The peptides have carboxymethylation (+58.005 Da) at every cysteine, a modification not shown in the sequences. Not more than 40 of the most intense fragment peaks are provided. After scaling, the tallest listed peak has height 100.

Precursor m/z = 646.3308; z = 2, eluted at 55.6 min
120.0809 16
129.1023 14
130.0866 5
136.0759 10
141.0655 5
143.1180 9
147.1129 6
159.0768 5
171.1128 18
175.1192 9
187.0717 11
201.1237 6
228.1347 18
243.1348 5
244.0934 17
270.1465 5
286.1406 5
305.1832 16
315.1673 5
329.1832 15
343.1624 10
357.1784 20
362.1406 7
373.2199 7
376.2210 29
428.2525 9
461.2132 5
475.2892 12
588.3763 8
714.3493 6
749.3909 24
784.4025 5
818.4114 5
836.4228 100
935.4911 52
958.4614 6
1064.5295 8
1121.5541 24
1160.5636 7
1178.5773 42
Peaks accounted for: 836.42 y8 | 935.49 y9 | 1178.58 y12 | 376.22 y4 | 1121.55 y11 | 749.39 y7 | 357.18 b4 | 171.11 b2 | 228.13 b3 | 244.09 GGE internal | 305.18 y3 | 329.18 a4 | 129.10 y1-H2O | 475.29 y5 | 187.07 GE internal | 343.16 GGEV internal | 143.12 a2 | 588.38 y6 | 1064.53 y10 | 1160.56 y12-H2O | 362.14 SCL internal | 147.11 y1 | 159.08 GT internal | 130.09 y1-NH3 | 286.14 GEV internal | 141.07 GT-H2O internal | 818.41 y8-H2O
Matches:
1. LGGEVSCLVAGTK (99%)
Formula: C54H94N14O20S
Monoisotopic mass: 1290.6490 Da
Explained intensity: 84%
Backbone bonds with an ion: 11 of 12
Order not shown by the fragments: G11-T12

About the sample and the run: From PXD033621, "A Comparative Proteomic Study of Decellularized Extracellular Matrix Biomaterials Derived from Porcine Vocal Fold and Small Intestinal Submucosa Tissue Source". Organism: Sus scrofa. Experimental condition: material: vocal fold; treatment: decellularized. enzyme=trypsin. Analysis was carried out on Orbitrap Fusion.